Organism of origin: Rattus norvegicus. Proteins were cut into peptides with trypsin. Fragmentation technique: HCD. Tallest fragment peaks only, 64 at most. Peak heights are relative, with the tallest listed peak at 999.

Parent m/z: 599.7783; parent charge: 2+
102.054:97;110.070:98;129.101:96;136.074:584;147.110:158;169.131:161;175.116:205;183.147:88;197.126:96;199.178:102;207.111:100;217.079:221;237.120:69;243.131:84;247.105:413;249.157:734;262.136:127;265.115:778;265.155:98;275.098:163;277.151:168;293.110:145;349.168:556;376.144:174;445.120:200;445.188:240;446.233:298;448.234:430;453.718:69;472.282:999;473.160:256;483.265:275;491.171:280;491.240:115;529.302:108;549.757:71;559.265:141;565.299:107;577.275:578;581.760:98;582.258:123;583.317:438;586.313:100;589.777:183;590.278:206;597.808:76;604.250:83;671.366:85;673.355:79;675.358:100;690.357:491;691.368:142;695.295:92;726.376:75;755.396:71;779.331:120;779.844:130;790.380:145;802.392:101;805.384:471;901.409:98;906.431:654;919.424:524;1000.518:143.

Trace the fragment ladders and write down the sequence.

Charge 2+ and m/z 599.7783 put the neutral mass of the precursor at 1197.542 Da.

Beginning at water plus a proton (19.018), read the y ions from the C-terminus:
y1 147.110: +128.092 = K
y2 262.136: +115.026 = D
y3 349.168: +87.032 = S
y4 448.234: +99.066 = V
y5 577.275: +129.041 = E
y6 690.357: +113.082 = L/I
y7 805.384: +115.027 = D
y8 906.431: +101.047 = T
Going from the last y ion to the whole peptide (MH+): 292.12 = a mass that would fit E + Y

What the steps support is {292.12}TDLEVSDK; they leave the rest open. Each L may be isoleucine.

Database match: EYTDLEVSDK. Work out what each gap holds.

- EY: calculated 292.106, observed 292.12
Calculated mass 1197.540 Da; observed 1197.542 Da.

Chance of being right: 0.99
Matched peaks: a1 (102.05) | y1-H2O (129.10) | Y immonium (136.07) | y1 (147.11) | internal-TD (217.08) | internal-LE (243.13) | y2 (262.14) | a2 (265.12) | b2-H2O (275.10) | b2 (293.11) | y3 (349.17) | b3-H2O (376.14) | y4 (448.23) | y8++ (453.72) | b4-H2O (491.17) | y5-H2O (559.27) | y5 (577.28) | b5-H2O (604.25) | y6 (690.36) | y7 (805.38) | y8 (906.43)
Likely also present: YIEDAIGESAK/2 at m/z 598.30, with b2 (277.15) | y5 (491.24) | y7 (675.36) | y8 (790.38) | y9 (919.42)